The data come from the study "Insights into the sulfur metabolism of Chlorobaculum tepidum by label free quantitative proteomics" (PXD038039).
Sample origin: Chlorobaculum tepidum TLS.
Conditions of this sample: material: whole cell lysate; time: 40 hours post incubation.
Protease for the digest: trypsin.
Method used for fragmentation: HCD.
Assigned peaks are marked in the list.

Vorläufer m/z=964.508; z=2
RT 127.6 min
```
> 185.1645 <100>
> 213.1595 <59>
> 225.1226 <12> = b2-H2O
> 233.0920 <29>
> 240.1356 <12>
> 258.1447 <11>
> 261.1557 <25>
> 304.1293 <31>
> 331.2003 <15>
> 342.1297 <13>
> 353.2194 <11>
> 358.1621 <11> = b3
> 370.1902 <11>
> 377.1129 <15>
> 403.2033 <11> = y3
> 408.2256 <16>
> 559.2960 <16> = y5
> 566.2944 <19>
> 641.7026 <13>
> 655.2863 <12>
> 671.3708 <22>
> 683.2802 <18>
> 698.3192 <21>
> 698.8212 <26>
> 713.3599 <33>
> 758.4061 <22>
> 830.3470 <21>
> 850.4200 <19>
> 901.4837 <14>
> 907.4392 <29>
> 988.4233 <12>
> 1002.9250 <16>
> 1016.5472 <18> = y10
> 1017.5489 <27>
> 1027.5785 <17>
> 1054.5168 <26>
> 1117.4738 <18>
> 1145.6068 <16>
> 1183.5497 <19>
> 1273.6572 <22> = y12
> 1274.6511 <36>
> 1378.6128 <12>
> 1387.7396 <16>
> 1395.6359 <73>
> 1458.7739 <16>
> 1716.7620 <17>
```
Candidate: ELDIAIEQGSTIVGVNNR
Probability correct: 90%
Modified residues: none; Calculated monoisotopic mass: 1927.0011 Da; Share of listed intensity explained: 9%; Bond coverage: 5 of 17; Protein: Indole-3-glycerol phosphate synthase (trpC, Q8KBW1); Position in protein: 173-190; Protein's organism: Chlorobaculum tepidum; Precursor neutral mass: 1927.001 Da; Order not shown by the fragments: E1-D3, I4-I6, E7-Q8, G9-V13, G14-V15, N16-R18